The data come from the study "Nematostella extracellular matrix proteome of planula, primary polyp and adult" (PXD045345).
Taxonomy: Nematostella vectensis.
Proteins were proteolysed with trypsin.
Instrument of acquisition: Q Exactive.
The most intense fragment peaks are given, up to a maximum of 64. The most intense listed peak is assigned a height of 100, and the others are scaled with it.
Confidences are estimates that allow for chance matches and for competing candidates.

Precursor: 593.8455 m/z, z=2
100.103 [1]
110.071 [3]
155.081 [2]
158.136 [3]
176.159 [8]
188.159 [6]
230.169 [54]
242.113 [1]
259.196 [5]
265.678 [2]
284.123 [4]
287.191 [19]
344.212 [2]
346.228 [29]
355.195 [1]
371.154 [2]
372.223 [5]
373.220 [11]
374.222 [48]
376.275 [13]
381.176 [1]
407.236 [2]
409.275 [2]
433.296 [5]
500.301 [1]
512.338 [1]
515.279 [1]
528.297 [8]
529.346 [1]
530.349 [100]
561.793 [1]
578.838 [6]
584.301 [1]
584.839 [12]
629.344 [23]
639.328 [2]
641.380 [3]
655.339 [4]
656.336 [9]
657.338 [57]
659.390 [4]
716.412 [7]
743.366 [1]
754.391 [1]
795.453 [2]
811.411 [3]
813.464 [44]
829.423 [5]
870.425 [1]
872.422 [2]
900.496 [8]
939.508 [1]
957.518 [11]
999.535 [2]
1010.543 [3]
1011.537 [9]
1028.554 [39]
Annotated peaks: y1 +K(tmt) (376.275), y2 +G (433.296), y3 +P (530.349), y4 +E (659.390), y5 +G (716.412), y6 +P (813.464), y6++ (407.236), y7 +S (900.496), b1 +(tmt)-G (287.191), b2 +S (374.222), b4 +PG (528.297), b5 +E (657.338), b6 +P (754.391), b7 +G (811.411), y3-H2O (512.338), y4-H2O (641.380), y6-H2O (795.453), b5-H2O (639.328), a1 (259.196), a2 (346.228), a4 (500.301), a5 (629.344), precursor-H2O++ (584.839), PG internal (155.081), SPG internal (242.113), PGE internal (284.123), SPGE internal (371.154), PGEP internal (381.176), intact tag (230.169)
ID: (tmt)-GSPGEPGK(tmt)
Est. probability: 0.99
Elemental formula: C46[13C]8H89N11[15N]2O16
Matched intensity: 77%
Backbone bonds with an ion: 7 of 7
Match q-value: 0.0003
Neutral mass: 1185.676 Da